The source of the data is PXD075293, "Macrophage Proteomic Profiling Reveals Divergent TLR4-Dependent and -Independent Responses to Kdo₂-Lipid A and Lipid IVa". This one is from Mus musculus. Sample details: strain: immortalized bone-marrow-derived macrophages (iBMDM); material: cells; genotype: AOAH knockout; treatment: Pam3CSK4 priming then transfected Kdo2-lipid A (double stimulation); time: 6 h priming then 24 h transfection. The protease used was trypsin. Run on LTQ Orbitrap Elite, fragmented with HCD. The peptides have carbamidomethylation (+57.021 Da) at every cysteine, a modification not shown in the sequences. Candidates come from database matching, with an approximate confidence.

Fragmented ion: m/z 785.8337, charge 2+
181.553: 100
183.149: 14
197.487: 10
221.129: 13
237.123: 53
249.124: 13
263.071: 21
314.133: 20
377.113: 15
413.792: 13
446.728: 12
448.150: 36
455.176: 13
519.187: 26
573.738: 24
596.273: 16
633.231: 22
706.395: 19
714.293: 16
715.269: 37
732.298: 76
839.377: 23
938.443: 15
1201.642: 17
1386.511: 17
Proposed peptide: DM[+15.9949]NAANVGWNGSTFA (99%)
Monoisotopic mass: 1569.6518 Da
Precursor error: +0.7 ppm
Share of listed intensity explained: 60%
Bonds covered: 8 of 14
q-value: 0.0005
Organism: Mus musculus
Precursor neutral mass: 1569.653 Da
Cleavage: one end was not made by the enzyme
Order not shown by the fragments: D1-M2, G8-W9, N10-T13, F14-A15
Fragment ions: 221.129 internal TF-CO; 237.123 y2; 249.124 internal TF; 263.071 b2; 377.113 b3; 448.150 b4; 519.187 b5; 596.273 y6; 633.231 b6; 714.293 b7-H2O; 715.269 b7-NH3; 732.298 b7; 839.377 y8; 938.443 y9